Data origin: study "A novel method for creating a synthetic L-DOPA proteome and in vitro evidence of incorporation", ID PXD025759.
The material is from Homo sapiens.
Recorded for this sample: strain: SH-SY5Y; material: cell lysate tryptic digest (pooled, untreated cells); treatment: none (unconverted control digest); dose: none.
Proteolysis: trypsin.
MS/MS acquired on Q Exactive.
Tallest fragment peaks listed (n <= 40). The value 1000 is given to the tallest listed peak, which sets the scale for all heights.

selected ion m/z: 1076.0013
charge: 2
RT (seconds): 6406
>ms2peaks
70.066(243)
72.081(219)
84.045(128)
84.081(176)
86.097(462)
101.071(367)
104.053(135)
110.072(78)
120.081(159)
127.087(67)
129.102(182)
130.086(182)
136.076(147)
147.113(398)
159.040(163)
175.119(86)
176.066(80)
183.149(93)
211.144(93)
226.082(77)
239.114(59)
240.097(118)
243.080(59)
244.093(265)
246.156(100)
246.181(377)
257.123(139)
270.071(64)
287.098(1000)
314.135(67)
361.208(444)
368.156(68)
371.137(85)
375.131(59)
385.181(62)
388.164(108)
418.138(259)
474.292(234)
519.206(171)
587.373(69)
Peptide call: (carb)-DQMQQQLNDYEQLLDVK (moderate, 75%); anything else (very weak, 25%)
Peak annotations:
72.081: imm V
84.045: imm E-H2O
84.081: imm K-NH3
86.097: imm L/I
101.071: imm Q
104.053: imm M
129.102: y1-H2O
130.086: y1-NH3
136.076: imm Y
147.113: y1
159.040: b1
246.181: y2
257.123: int QQ
270.071: b2-NH3
287.098: b2
361.208: y3
385.181: int QQQ
388.164: int QMQ
418.138: b3
474.292: y4
587.373: y5